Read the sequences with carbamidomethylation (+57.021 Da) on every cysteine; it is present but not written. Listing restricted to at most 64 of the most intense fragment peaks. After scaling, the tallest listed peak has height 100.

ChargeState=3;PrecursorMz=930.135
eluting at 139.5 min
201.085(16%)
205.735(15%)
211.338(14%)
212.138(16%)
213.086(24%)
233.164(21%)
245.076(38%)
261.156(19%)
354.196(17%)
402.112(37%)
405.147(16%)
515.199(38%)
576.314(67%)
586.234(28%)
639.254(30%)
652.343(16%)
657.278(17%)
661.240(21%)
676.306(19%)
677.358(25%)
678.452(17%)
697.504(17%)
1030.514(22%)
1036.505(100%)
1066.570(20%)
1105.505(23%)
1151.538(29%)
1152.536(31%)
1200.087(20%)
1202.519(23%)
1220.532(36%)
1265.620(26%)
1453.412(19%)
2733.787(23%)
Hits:
1. VPNNNLAKPDFSNLLDPFDTPAFNK (confidence 0.90)
Molecular formula: C127H190N32O39
Theoretical neutral mass: 2787.3868 Da
Bond coverage: 6 of 24
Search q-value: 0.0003
Protein: Nardilysin convertase (NRDC, A0A671YTR9)
Location: 335-359
Protein's organism: Sparus aurata
Annotation: y2 = 261.156, y5 = 576.314, b6 = 652.343, y6 = 677.358, y9 = 1036.505, y10 = 1151.538, y10 iso1 = 1152.536

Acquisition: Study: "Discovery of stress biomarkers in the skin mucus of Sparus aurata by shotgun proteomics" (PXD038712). Sample species: Sparus aurata. Sample details: material: skin mucus; treatment: hypoxia. Enzymatic digestion was performed using trypsin. Measured on Q Exactive.